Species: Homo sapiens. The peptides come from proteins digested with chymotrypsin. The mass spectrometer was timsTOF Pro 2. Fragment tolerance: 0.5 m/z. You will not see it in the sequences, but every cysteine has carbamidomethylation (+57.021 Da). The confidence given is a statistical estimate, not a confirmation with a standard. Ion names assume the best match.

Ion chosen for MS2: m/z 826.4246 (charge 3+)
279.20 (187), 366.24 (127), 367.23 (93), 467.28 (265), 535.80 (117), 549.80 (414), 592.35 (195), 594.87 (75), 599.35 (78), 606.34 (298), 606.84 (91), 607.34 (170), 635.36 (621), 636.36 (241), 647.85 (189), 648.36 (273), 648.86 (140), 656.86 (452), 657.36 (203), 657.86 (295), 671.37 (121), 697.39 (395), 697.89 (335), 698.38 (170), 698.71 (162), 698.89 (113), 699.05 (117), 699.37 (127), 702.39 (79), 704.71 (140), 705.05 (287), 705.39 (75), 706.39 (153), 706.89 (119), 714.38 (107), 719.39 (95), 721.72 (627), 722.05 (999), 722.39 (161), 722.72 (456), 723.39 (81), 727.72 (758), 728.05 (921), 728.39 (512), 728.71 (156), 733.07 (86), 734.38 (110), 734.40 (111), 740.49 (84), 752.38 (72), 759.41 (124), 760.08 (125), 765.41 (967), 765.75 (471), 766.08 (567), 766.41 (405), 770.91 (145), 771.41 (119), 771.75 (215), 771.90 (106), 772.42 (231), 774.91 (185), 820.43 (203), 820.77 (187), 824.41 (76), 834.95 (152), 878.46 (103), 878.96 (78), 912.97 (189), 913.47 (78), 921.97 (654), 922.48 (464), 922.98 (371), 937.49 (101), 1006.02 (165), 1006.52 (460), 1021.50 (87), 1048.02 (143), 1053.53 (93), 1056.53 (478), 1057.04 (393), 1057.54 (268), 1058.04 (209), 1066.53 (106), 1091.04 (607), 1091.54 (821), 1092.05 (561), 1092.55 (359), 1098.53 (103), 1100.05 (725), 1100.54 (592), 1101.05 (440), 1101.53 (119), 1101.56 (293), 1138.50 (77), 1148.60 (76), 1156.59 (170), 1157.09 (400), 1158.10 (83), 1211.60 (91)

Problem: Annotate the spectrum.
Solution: 279.20 y2 | 366.24 y3 | 467.28 y4 | 635.36 y6 | 722.39 y7 | 937.49 y9 | 1066.53 y10 | 1098.53 b10 | 549.80 b10++ | 1211.60 b11 | 606.34 b11++ | 656.86 b12++ | 706.39 b13++ | 770.91 b14++ | 834.95 b15++ | 878.46 b16++ | 921.97 b17++ | 1006.52 b19++ | 1056.53 b20++ | 1100.05 b21++ | 1157.09 b22++ | 1148.60 y11-NH3 | 752.38 b7-NH3 | 820.77 precursor-H2O+++

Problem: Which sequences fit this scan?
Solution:
  LGTREPDTEVITVEKSSPATSLF | 0.99

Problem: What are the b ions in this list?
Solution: b10, b11, b12, b13, b14, b15, b16, b17, b19, b20, b21 and b22.

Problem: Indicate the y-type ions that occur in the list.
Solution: y2, y3, y4, y6, y7, y9 and y10.